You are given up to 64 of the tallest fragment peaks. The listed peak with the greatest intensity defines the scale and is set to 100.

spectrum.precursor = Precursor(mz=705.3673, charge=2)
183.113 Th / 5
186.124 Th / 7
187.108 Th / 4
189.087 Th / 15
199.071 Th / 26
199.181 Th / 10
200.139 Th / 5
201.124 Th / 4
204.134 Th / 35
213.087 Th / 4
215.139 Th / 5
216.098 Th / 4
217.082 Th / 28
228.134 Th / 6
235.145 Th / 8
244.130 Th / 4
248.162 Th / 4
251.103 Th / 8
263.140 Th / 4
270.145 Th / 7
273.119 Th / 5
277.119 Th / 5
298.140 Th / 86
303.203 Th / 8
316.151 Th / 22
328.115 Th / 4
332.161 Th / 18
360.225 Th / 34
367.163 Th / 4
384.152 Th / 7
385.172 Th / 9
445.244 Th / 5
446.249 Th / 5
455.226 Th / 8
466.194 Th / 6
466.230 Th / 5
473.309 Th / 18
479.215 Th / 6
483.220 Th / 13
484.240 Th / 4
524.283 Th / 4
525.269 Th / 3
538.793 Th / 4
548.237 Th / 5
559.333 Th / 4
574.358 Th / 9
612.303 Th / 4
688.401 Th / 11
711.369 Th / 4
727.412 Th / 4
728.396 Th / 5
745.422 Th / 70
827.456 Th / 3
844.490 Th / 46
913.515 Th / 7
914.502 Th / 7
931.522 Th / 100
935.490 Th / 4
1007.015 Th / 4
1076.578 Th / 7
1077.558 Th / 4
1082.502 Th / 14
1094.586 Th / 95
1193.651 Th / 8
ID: DTVYSVGNTIGVGK 0.99
Modifications: none
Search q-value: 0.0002
Stretches of unproven order: D1-T2, G13-K14
Explained peaks: 183.113 -> int. TV-H2O, 186.124 -> y2-H2O, 187.108 -> y2-NH3, 189.087 -> a2, 199.071 -> b2-H2O, 201.124 -> int. TV, 204.134 -> y2, 215.139 -> int. TI, 216.098 -> int. NT, 217.082 -> b2, 235.145 -> int. VY-CO, 244.130 -> int. SVG, 251.103 -> int. YS, 263.140 -> int. VY, 273.119 -> int. GNT, 298.140 -> b3-H2O, 303.203 -> y3, 316.151 -> b3, 360.225 -> y4, 473.309 -> y5, 479.215 -> b4, 538.793 -> y11-H2O++, 548.237 -> b5-H2O, 574.358 -> y6, 688.401 -> y7, 727.412 -> y8-H2O, 728.396 -> y8-NH3, 745.422 -> y8, 827.456 -> y9-NH3, 844.490 -> y9, 913.515 -> y10-H2O, 914.502 -> y10-NH3, 931.522 -> y10, 1076.578 -> y11-H2O, 1077.558 -> y11-NH3, 1094.586 -> y11, 1193.651 -> y12

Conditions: Sample source (organism): Saccharomyces cerevisiae. The study asks whether structural motifs in yeast nucleoporins drive co-translational assembly of nuclear pore subcomplexes. Quantitative mass spectrometry of StrepII-tagged Nsp1 pull-downs compared complex composition between Nup57 wild-type and Nup57 mutant strains (alpha-beta domain deletion and CCS1 chimeras with Nup82). Sample conditions: material: affinity pull-down eluate. The sample was digested using trypsin. Instrument of acquisition: Orbitrap Fusion Lumos. Fragments with a clear isotope pattern were recalculated as singly charged ions.